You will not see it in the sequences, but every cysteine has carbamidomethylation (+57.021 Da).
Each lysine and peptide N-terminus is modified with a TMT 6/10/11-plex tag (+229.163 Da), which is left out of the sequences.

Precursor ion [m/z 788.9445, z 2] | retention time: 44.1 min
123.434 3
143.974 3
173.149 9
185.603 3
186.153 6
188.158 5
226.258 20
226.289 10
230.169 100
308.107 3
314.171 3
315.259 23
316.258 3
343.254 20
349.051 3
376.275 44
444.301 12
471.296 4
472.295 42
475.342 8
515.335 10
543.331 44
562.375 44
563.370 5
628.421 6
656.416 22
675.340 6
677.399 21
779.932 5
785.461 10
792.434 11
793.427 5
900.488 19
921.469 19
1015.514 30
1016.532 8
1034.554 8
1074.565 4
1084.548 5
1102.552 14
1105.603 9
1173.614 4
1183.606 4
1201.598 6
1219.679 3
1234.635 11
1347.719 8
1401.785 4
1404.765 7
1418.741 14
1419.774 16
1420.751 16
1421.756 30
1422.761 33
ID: LEAIEDDSVK 99%
PTMs: only the fixed ones
Precursor mass error: -1.1 ppm
Matched intensity: 72%
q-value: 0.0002
Protein: Ubiquitin carboxyl-terminal hydrolase 14 (USP14, P54578)
Location: 215-224
Observed mass: 1575.874 Da
Order not fixed by the main ion series: none
Matched peaks: y1 (376.28), y2 (475.34), y3 (562.38), y4 (677.40), y5 (792.43), y6 (921.47), y7 (1034.55), y8 (1105.60), y9 (1234.64), b1 (343.25), b2 (472.30), b3 (543.33), b4 (656.42), b5 (785.46), b6 (900.49), b7 (1015.51), b8 (1102.55), b9 (1201.60), y7-H2O (1016.53), b8-H2O (1084.55), b9-H2O (1183.61), a1 (315.26), a2 (444.30), a3 (515.34), a4 (628.42), a9 (1173.61), parent-H2O++ (779.93), int. EAI (314.17), tag ion (230.17)

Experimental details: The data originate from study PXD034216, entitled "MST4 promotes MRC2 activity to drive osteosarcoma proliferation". Species of origin: Homo sapiens. The sample: strain: SaOS-2; material: osteosarcoma cells; tmt mix: MST4 overexpression and empty vector control, three replicates each. Digestion: trypsin. Fragment spectra were generated by HCD and measured on Orbitrap Fusion.